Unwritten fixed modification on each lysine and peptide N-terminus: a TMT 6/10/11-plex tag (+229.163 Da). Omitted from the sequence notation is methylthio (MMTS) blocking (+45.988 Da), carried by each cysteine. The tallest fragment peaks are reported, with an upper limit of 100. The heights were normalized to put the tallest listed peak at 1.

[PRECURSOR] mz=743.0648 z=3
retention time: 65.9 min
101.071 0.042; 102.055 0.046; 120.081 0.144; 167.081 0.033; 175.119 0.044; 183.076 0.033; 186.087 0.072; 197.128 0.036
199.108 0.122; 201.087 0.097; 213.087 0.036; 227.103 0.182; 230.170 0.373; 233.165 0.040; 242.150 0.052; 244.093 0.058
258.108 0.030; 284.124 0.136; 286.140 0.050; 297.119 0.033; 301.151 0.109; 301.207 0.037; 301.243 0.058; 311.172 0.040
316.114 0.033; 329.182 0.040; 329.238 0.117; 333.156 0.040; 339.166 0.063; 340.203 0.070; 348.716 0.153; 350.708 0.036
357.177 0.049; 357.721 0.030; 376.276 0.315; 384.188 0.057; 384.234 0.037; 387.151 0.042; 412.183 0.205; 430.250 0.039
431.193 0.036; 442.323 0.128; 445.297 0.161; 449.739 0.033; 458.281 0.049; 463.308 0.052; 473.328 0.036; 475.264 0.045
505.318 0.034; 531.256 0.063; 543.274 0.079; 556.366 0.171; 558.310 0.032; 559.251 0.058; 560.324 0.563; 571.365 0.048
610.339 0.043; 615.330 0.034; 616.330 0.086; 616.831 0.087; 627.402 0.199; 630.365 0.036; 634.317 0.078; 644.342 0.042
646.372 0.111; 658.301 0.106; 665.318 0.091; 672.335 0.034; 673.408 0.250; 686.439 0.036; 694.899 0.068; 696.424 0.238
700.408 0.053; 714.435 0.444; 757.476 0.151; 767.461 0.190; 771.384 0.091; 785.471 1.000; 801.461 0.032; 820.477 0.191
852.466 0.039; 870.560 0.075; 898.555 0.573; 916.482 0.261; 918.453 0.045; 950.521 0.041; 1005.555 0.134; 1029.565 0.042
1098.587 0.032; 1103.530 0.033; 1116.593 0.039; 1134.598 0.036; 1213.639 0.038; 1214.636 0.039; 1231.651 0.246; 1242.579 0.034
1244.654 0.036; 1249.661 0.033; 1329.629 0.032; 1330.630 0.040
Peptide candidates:
- VLNASAIPEGQFIDS(ph)K (99%)
Modified residues: phosphorylation on S15 | Intensity explained: 72% | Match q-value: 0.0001 | Observed mass: 2226.173 Da
Matched peaks:
mz,ion
101.071,Imm-Q
102.055,Imm-E
120.081,Imm-F
186.087,NA internal
199.108,PE-CO internal
227.103,PE internal
230.170,cleaved tag
284.124,PEG internal
301.243,a1
329.238,b1
333.156,GQF internal
376.276,y1
412.183,PEGQ internal
442.323,b2
445.297,y2-H3PO4
543.274,y2
556.366,b3
559.251,PEGQF internal
560.324,y3-H3PO4
616.330,y9-H3PO4^2
616.831,y9-H3PO4^2 isotope
627.402,b4
658.301,y3
665.318,y9^2
672.335,PEGQFI internal
673.408,y4-H3PO4
686.439,a5
696.424,b5-H2O
714.435,b5
757.476,a6
767.461,b6-H2O
771.384,y4
785.471,b6
820.477,y5-H3PO4
870.560,a7
898.555,b7
918.453,y5
1005.555,y7-H3PO4
1103.530,y7
1134.598,y8-H3PO4
1231.651,y9-H3PO4
1329.629,y9
1330.630,y9 isotope

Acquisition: Organism: Mus musculus. Cleavage enzyme: trypsin. The peptides were measured on Orbitrap Fusion Lumos.